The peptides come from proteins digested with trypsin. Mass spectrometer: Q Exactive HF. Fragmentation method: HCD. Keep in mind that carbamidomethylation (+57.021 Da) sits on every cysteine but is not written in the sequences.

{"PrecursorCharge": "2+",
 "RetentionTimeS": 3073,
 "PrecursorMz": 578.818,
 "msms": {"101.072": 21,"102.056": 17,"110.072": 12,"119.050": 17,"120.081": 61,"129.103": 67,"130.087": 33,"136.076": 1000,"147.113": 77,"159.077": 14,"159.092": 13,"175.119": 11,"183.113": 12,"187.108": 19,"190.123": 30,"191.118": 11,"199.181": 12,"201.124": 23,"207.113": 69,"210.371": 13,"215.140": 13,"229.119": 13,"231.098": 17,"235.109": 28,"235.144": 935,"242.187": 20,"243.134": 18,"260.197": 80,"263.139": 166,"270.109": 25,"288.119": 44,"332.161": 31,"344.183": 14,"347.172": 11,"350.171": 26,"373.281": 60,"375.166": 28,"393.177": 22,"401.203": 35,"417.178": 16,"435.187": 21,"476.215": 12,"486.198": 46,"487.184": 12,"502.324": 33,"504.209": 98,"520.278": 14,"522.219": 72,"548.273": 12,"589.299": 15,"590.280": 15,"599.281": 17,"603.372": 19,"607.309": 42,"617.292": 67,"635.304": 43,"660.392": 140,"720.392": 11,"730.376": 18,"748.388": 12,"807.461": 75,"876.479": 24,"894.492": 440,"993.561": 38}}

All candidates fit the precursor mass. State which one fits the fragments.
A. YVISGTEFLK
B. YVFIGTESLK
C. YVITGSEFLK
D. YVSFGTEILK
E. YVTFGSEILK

D; YVSFGTEILK.

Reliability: 99%
Assignments: {"E immonium": 102.056, "F immonium": 120.081, "y1-H2O": 129.103, "y1-NH3": 130.087, "Y immonium": 136.076, "y1": 147.113, "internal GT": 159.077, "internal VS": 187.108, "internal SF-CO": 207.113, "internal EI-CO": 215.140, "internal TE": 231.098, "internal SF": 235.109, "a2": 235.144, "y2-H2O": 242.187, "internal EI": 243.134, "y2": 260.197, "b2": 263.139, "internal GTE-H2O": 270.109, "internal GTE": 288.119, "b3-H2O": 332.161, "internal TEI": 344.183, "b3": 350.171, "y3": 373.281, "internal SFGT": 393.177, "internal GTEI": 401.203, "internal FGTE": 435.187, "y4": 502.324, "y5": 603.372, "y6": 660.392, "y7": 807.461, "y8-H2O": 876.479, "y8": 894.492, "y9": 993.561}